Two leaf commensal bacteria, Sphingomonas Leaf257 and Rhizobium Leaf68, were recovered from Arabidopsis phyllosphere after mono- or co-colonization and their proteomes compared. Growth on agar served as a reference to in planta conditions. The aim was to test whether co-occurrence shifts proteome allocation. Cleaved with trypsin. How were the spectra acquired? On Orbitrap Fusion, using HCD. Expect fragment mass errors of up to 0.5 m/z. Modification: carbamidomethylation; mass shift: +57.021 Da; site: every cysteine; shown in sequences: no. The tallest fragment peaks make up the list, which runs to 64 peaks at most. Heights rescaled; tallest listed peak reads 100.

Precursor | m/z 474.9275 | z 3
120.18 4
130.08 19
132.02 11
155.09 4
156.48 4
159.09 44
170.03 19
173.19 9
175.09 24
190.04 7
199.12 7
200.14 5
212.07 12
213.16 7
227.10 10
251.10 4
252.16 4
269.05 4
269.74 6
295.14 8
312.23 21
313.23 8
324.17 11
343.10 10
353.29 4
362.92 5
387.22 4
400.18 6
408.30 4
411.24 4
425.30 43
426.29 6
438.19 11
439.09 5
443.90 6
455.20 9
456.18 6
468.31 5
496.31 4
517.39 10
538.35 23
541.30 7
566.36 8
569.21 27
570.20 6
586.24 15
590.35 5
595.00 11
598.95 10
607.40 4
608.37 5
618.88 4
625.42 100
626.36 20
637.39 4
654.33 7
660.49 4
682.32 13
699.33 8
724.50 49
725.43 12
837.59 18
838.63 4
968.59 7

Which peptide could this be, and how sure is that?
WGPNMLVSILHR
Posterior probability: 0.99

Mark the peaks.
159.09 immonium W; 175.09 y1; 269.74 y4++; 295.14 y2-NH3; 312.23 y2; 362.92 y6++; 408.30 y3-NH3; 425.30 y3; 426.29 y3 13C; 438.19 b4-NH3; 455.20 b4; 538.35 y4; 569.21 b5-NH3; 570.20 b5-NH3 13C; 586.24 b5; 590.35 y10++; 607.40 y5-H2O; 608.37 y5-NH3; 618.88 y11++; 625.42 y5; 626.36 y5 13C; 682.32 b6-NH3; 699.33 b6; 724.50 y6; 725.43 y6 13C; 837.59 y7; 838.63 y7 13C; 968.59 y8